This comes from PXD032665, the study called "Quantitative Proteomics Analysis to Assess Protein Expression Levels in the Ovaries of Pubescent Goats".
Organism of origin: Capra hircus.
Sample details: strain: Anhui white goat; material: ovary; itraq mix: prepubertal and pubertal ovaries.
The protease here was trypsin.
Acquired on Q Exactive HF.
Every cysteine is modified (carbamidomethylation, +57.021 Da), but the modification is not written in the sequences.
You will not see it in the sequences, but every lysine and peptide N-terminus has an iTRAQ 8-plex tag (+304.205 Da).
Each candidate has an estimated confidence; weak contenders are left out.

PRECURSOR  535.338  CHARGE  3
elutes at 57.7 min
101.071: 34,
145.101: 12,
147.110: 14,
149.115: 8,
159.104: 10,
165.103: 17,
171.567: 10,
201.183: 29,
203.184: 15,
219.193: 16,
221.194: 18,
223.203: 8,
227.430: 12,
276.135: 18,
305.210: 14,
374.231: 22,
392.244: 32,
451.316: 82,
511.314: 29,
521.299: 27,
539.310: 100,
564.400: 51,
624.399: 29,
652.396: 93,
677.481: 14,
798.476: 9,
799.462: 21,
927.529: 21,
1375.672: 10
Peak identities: 451.316 is y1 +K; 564.400 is y2 +L; 677.481 is y3 +L; 392.244 is b1 +S; 539.310 is b2 +F; 652.396 is b3 +L; 799.462 is b4 +F; 927.529 is b5 +Q; 521.299 is b2-H2O; 511.314 is a2; 624.399 is a3; 276.135 is int. FQ; 101.071 is imm Q; 305.210 is whole tag
Candidate sequences:
1. SFLFQLLK | 99%
Elemental formula: C64[13C]14H126N16[15N]2O17
Intensity explained: 73%
Bond coverage: 7 of 7
Neutral mass: 1602.992 Da